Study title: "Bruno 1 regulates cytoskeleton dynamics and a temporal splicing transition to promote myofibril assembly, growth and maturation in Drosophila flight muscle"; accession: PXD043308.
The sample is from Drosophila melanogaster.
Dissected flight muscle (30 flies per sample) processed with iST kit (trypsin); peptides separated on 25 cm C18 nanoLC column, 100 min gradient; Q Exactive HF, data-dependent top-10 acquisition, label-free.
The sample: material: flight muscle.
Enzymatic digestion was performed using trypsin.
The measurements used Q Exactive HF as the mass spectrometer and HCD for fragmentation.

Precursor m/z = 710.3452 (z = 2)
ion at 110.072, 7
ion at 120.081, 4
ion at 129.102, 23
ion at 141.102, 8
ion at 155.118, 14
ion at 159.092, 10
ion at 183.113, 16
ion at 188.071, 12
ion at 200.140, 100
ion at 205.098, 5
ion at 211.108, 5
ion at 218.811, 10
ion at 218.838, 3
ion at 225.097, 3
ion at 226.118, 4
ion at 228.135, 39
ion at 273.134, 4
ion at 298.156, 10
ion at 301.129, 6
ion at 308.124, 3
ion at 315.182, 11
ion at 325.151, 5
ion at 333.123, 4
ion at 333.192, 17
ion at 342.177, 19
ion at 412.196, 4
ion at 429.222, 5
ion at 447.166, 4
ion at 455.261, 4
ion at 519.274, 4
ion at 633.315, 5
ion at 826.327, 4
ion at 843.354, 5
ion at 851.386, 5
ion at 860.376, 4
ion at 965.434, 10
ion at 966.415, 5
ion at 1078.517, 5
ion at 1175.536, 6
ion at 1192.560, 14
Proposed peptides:
- NINLNSMNWKW, probability 0.99
Modified residues: none | Chemical formula: C64H94N18O17S | Share of listed intensity explained: 68% | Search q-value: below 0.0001 | Species: Drosophila melanogaster | Measured neutral mass: 1418.676 Da
Peaks accounted for: 159.092 imm W | 200.140 a2 | 205.098 y1 | 211.108 b2-NH3 | 228.135 b2 | 273.134 int(NW-CO) | 301.129 int(NW) | 315.182 y2-H2O | 325.151 b3-NH3 | 333.123 int(NSM) | 333.192 y2 | 342.177 b3 | 429.222 int(NWK) | 447.166 int(NSMN) | 455.261 b4 | 519.274 y3 | 633.315 y4 | 851.386 y6 | 965.434 y7 | 1078.517 y8 | 1175.536 y9-NH3 | 1192.560 y9